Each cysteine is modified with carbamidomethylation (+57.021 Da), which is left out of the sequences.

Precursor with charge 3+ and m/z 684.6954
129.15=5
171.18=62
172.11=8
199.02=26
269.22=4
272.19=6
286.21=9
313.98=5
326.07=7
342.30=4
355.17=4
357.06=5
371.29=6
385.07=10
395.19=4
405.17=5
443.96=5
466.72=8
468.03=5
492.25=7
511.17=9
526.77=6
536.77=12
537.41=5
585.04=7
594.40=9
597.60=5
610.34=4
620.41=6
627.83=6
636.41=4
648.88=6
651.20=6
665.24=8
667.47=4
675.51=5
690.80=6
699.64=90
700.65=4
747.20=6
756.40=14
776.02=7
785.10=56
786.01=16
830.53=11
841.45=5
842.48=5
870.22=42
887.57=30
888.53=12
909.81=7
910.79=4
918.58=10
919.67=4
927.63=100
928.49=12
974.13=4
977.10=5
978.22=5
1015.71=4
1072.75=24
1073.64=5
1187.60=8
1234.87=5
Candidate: VVDGLGNPIDGKGPIQSTER
Certainty: confident
Chemical formula: C87H146N26O31 | Calculated monoisotopic mass: 2051.0647 Da | Intensity explained: 71% | Bond coverage: 15 of 19 | Source protein: ATP synthase subunit alpha (atpA, A9W2R3) | Residues: 107-126 | Precursor neutral mass: 2051.064 Da | Order taken from the database: P8-I9, P14-I15, T18-R20
Matched peaks:
129.15=5 "none"
171.18=62 "a2"
172.11=8 "none"
199.02=26 "b2"
269.22=4 "none"
272.19=6 "none"
286.21=9 "a3 or y2-H2O"
313.98=5 "none"
326.07=7 "none"
342.30=4 "none"
355.17=4 "none"
357.06=5 "none"
371.29=6 "b4"
385.07=10 "none"
395.19=4 "none"
405.17=5 "y3"
443.96=5 "none"
466.72=8 "y13+++"
468.03=5 "none"
492.25=7 "y4"
511.17=9 "none"
526.77=6 "none"
536.77=12 "y10++"
537.41=5 "none"
585.04=7 "none"
594.40=9 "y11++"
597.60=5 "none"
610.34=4 "none"
620.41=6 "y5"
627.83=6 "none"
636.41=4 "none"
648.88=6 "none"
651.20=6 "none"
665.24=8 "none"
667.47=4 "none"
675.51=5 "none"
690.80=6 "none"
699.64=90 "y13++"
700.65=4 "none"
747.20=6 "none"
756.40=14 "y14++"
776.02=7 "none"
785.10=56 "y15++"
786.01=16 "none"
830.53=11 "y7"
841.45=5 "y16++"
842.48=5 "none"
870.22=42 "y17++"
887.57=30 "y8"
888.53=12 "y8 isotope"
909.81=7 "none"
910.79=4 "none"
918.58=10 "y18-H2O++"
919.67=4 "none"
927.63=100 "y18++"
928.49=12 "none"
974.13=4 "none"
977.10=5 "y19++"
978.22=5 "none"
1015.71=4 "y9"
1072.75=24 "y10"
1073.64=5 "y10 isotope"
1187.60=8 "y11"
1234.87=5 "none"

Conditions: The sample was sourced from Methylorubrum extorquens PA1. Sample conditions: strain: PA1; material: bacterial cells; setting: in planta (Arabidopsis thaliana phyllosphere). Proteolysis: trypsin. MS/MS on Orbitrap Fusion, fragmentation by HCD. MS2 resolution: low (0.5 m/z tolerance).